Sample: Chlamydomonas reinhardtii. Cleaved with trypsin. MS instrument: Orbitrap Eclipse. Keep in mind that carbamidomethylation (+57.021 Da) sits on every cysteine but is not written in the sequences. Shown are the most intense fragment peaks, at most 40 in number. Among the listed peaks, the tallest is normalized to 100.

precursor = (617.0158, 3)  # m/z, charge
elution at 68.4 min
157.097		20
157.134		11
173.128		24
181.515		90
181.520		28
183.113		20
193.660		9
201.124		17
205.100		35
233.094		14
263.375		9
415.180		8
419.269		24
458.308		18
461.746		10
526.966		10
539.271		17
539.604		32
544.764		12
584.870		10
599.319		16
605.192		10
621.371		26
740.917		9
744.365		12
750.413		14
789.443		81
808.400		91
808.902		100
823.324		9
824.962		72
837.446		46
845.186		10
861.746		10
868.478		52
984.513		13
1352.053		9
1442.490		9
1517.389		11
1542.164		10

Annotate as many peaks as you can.
458.308 y4, 621.371 y5 +Y, 750.413 y6 +E, 837.446 y7 +S, 984.513 y8 +F, 740.917 y12++, 789.443 y13++ +P, 824.962 y14++ +A, 868.478 y15++ +S, 201.124 b2 +LS, 183.113 b2-H2O, 173.128 a2

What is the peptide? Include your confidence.
LSAPLRNIFSEYGLIR
Assignment confidence: firm
Not ruled out: nothing close

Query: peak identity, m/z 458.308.
What appears at m/z 458.308 is y4, namely the last 4 residues (GLIR), charge 1+.

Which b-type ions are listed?
b2.